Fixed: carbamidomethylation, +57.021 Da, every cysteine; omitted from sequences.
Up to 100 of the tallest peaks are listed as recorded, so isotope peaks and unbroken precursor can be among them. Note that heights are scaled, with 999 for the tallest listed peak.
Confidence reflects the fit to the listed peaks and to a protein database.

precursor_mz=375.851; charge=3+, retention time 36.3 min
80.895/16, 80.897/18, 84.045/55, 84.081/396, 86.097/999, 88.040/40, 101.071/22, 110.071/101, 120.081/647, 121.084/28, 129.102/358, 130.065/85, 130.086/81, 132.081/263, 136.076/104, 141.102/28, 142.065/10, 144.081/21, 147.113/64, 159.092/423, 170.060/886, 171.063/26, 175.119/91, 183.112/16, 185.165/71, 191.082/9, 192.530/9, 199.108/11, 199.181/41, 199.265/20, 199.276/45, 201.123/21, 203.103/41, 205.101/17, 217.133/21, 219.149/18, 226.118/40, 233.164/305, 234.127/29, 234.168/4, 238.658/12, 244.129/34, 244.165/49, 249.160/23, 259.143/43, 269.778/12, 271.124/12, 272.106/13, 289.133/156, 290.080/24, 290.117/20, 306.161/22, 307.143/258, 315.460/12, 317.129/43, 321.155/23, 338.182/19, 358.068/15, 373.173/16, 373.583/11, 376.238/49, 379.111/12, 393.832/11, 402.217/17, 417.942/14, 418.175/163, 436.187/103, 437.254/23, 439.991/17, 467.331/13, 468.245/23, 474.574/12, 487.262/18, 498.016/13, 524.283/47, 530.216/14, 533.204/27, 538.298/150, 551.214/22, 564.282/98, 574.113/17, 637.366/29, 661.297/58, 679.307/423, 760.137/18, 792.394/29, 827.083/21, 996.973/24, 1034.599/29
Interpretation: WFIDKECK - 99%
Modifications: only the fixed ones; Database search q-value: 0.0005; Precursor neutral mass: 1124.531 Da; Order not shown by the fragments: W1-F2
Annotated peaks:
86.097 → Imm-L/I
120.081 → Imm-F
159.092 → Imm-W
679.307 → y5
84.081 → Imm-K-NH3
129.102 → y1-H2O
307.143 → y2
418.175 → y3-H2O
289.133 → y2-H2O
436.187 → y3
564.282 → y4
130.086 → y1-NH3
147.113 → y1
661.297 → y5-H2O
84.045 → Imm-E-H2O
88.040 → Imm-D
244.129 → DK internal
792.394 → y6
121.084 → Imm-F isotope
533.204 → DKEC internal
290.080 → EC internal
306.161 → a2
290.117 → y2-NH3
373.173 → DKE internal

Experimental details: The sample comes from Schistosoma mansoni. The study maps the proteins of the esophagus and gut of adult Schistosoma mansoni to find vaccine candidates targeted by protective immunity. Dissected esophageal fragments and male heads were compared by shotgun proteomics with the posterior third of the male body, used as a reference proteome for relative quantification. Conditions of this sample: material: esophageal fragment; time: adult, 45 days after mouse infection. Proteolytic enzyme: trypsin.